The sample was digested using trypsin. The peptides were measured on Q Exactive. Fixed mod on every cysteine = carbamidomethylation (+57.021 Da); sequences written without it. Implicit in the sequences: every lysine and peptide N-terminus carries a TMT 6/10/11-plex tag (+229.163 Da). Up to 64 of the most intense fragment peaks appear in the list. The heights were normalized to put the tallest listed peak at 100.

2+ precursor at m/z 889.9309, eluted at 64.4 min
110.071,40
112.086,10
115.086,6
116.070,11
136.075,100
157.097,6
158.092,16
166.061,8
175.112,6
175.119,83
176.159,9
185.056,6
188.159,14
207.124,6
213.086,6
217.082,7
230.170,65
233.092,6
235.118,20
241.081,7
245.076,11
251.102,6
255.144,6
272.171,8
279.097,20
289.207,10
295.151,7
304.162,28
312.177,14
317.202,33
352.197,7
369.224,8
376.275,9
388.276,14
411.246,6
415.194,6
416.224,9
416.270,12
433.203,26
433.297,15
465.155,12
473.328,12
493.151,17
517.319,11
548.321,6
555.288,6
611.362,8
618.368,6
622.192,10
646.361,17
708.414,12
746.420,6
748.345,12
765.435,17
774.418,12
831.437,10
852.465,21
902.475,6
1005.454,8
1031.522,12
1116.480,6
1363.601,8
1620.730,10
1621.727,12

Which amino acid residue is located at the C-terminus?
Arginine, i.e. R.

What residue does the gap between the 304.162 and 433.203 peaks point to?
The two peaks differ by 129.041; this matches glutamate (E), residue mass 129.043.

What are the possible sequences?
SVTEQGAELSN[Deamidated]EER (98%)

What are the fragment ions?
  175.119 y_1
  230.170 intact tag
  317.202 b_1
  304.162 y_2
  433.203 y_3
  646.361 b_4
  158.092 y_1-NH3
  388.276 a_2
  416.270 b_2
  748.345 y_6
  774.418 b_5
  1031.522 b_8
  517.319 b_3
  289.207 a_1
  831.437 b_6
  112.086 immonium R-NH3
  1005.454 y_9
  1363.601 y_12
  902.475 b_7
  1116.480 y_10-NH3
  415.194 y_3-H2O
  746.420 a_5
  618.368 a_4

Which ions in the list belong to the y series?
y1, y2, y3, y6, y9 and y12.